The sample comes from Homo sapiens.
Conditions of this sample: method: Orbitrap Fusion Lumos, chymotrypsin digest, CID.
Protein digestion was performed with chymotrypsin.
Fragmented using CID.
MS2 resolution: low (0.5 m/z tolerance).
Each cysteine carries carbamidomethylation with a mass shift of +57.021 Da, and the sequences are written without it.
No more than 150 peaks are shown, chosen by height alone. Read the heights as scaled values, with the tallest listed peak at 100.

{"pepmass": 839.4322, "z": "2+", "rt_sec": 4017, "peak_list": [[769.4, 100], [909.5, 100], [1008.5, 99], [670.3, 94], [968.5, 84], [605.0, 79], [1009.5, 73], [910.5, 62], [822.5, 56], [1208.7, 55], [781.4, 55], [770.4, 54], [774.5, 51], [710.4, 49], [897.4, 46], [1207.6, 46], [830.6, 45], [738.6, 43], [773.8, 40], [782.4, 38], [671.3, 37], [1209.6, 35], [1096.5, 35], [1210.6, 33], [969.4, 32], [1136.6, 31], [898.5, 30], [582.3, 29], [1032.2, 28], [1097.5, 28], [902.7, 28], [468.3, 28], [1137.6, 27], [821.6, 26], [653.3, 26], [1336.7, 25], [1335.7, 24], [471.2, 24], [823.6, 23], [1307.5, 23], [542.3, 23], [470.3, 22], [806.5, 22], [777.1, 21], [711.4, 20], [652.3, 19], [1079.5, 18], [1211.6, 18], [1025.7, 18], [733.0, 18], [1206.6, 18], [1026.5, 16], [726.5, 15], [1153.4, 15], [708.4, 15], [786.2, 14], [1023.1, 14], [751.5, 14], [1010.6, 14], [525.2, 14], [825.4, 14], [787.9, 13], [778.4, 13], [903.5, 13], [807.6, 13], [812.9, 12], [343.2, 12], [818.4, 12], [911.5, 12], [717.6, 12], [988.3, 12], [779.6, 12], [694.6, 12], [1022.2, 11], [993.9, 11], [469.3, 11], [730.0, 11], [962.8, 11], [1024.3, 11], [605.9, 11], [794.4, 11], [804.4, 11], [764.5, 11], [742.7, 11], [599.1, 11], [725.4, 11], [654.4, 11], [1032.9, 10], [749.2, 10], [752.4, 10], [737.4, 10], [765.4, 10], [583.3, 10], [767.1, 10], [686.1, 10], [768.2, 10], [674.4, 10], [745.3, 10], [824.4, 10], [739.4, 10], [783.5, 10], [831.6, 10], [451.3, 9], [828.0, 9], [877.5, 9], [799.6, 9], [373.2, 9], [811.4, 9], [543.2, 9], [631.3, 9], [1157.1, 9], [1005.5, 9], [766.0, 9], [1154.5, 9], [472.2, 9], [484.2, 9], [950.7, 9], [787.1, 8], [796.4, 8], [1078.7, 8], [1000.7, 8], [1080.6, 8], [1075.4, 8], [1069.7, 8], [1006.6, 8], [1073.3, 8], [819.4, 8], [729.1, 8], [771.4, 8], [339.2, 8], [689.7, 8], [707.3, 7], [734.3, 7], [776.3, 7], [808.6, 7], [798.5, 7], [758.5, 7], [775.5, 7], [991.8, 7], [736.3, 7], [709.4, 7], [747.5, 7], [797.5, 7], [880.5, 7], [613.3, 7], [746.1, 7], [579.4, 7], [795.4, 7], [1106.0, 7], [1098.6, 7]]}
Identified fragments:
343.2	b4
468.3	y5
469.3	y5 isotope
471.2	b5
472.2	b5 isotope
525.2	b6-NH3 or y6
542.3	b6
543.2	b6 isotope
582.3	y7
583.3	y7 isotope
652.3	b8-H2O
653.3	y8 or b8-NH3
670.3	b8
671.3	b8 isotope
710.4	y9
711.4	y9 isotope
769.4	b9
770.4	b9 isotope
781.4	y10
830.6	precursor-H2O++
880.5	b10-NH3
897.4	b10
898.5	b10 isotope
909.5	y11
910.5	y11 isotope
968.5	b11
969.4	b11 isotope
1008.5	y12
1009.5	y12 isotope
1079.5	y13 or b13-NH3
1096.5	b13
1097.5	b13 isotope
1136.6	y14
1137.6	y14 isotope
1207.6	y15
1335.7	y16
1336.7	y16 isotope
Call: GGEVQAGAVQAGAGGPPAAL, near certain
Monoisotopic mass: 1676.8482 Da | Precursor mass error: +1.0 ppm | Share of listed intensity explained: 47% | Backbone bonds with an ion: 9 of 19 | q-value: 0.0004 | Taxon: Homo sapiens | Precursor neutral mass: 1676.850 Da | Stretches of unproven order: G1-V4, G7-A8, G12-A13, P16-L20